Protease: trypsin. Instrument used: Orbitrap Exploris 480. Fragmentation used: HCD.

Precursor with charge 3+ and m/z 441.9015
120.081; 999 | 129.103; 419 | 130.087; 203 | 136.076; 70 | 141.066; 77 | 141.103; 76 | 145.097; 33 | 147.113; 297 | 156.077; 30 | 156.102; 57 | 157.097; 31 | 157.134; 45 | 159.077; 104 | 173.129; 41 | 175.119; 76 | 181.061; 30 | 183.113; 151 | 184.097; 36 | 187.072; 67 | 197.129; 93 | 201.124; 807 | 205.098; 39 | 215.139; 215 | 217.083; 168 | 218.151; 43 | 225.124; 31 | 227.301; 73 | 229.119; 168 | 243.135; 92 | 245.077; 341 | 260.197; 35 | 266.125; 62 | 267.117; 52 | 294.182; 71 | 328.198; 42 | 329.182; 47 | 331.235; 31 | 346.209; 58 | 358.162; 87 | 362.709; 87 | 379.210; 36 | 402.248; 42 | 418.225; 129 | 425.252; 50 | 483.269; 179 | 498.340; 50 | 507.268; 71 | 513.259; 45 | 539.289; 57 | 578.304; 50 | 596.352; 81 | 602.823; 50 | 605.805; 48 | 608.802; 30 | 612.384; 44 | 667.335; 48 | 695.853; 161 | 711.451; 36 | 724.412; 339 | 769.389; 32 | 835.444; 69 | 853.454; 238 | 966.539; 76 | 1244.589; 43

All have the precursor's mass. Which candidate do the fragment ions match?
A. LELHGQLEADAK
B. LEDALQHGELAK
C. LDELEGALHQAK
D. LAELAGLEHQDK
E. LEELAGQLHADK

The answer is C. Matched b and y ions: 4 for A, 7 for B, 12 for C, 3 for D and 3 for E.

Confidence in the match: high, 99%
Peak labels:
mz,ion
129.103,y1-H2O+
130.087,y1-NH3+
147.113,y1+
159.077,int(EG-CO)
187.072,int(EG)
201.124,a2+
215.139,int(EL-CO)
217.083,int(DE-CO)
218.151,y2+
225.124,int(EL-H2O)
229.119,b2+
243.135,int(EL)
245.077,int(DE)
266.125,int(HQ)
328.198,y3-H2O+
329.182,y3-NH3+
346.209,y3+
358.162,b3+
362.709,y7++
379.210,int(LHQ)
418.225,y8-H2O++
483.269,y4+
539.289,y10-H2O++
596.352,y5+
605.805,y11++
724.412,y7+
835.444,y8-H2O+
853.454,y8+
966.539,y9+